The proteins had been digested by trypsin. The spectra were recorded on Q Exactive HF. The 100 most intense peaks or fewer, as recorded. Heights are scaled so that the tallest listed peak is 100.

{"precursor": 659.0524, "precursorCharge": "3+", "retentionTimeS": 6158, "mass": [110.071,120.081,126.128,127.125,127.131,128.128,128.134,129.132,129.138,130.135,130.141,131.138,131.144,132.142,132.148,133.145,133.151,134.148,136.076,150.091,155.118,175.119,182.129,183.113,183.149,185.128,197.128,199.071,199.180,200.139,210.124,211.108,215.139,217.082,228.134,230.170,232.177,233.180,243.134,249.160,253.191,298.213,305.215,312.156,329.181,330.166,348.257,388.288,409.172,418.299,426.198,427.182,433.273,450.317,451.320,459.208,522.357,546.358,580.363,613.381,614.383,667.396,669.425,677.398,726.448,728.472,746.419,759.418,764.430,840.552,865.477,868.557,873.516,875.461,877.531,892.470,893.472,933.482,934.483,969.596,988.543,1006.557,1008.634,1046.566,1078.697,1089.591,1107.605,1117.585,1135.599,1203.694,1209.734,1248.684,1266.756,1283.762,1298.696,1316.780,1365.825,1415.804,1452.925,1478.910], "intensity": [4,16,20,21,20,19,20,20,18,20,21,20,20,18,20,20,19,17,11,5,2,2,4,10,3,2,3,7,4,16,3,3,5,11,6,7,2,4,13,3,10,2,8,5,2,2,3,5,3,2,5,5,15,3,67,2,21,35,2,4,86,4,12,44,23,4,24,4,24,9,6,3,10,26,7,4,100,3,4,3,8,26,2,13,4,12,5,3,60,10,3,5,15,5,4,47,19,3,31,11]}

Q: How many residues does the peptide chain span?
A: It has 11 residues.

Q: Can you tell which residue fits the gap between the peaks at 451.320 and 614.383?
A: Observed difference: 163.063. Matching residue: tyrosine (Y). Residue mass: 163.063.

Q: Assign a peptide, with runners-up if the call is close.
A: (tmtpro)-QIMSELEILYK(tmtpro)
ID confidence: 0.99

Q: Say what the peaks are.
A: 451.320 is y1, 614.383 is y2, 840.552 is y4, 969.596 is y5, 433.273 is b1, 546.358 is b2, 677.398 is b3, 764.430 is b4, 893.472 is b5, 1006.557 is b6, 1135.599 is b7, 1248.684 is b8, 746.419 is b4-H2O, 875.461 is b5-H2O, 988.543 is b6-H2O, 1117.585 is b7-H2O, 865.477 is a5, 1107.605 is a7, 199.071 is int SE-H2O, 215.139 is int EL-CO, 217.082 is int SE, 243.134 is int EL, 312.156 is int SEL-H2O, 330.166 is int SEL, 459.208 is int SELE, 136.076 is Imm-Y, 305.215 is tag ion, 126.128 is reporter ion, 127.125 is reporter ion, 127.131 is reporter ion, 128.128 is reporter ion, 128.134 is reporter ion, 129.132 is reporter ion, 129.138 is reporter ion, 130.135 is reporter ion, 130.141 is reporter ion, 131.138 is reporter ion, 131.144 is reporter ion, 132.142 is reporter ion, 132.148 is reporter ion, 133.145 is reporter ion, 133.151 is reporter ion, 134.148 is reporter ion